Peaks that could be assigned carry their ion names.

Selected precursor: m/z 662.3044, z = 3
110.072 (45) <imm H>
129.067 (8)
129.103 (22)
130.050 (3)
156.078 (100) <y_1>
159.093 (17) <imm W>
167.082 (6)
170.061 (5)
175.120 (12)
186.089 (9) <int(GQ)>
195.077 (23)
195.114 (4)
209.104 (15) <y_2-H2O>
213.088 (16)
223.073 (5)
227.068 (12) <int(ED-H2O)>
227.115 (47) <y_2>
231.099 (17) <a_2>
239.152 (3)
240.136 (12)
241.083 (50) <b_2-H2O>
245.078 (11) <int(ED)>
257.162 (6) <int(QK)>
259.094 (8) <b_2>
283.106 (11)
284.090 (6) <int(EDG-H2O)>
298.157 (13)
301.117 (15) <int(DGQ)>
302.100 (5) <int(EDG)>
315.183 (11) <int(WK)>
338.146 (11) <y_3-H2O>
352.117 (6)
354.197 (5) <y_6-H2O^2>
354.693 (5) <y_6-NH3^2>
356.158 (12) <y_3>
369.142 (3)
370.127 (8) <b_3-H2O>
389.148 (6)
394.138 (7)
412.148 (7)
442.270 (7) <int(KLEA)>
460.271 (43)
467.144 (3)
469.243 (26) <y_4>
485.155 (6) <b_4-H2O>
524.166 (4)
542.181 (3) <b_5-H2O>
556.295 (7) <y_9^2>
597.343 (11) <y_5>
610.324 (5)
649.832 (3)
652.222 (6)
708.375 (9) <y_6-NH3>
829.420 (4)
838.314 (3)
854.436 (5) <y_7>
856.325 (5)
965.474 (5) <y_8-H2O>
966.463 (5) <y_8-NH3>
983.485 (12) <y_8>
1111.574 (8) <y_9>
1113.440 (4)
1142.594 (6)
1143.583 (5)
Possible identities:
#1 EEEDGQWKEEQKLEAH (prob. 0.99)
Mods: none
Formula: C84H125N23O33
Precursor error: +5.2 ppm
Share of listed intensity explained: 66%
Protein: Protein SEC13 homolog (SEC13, P55735)
Organism: Homo sapiens
Residues whose order the peaks leave open: E3-W7, E10-Q11

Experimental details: The origin of the sample is Homo sapiens. The experiment used HCD for fragmentation.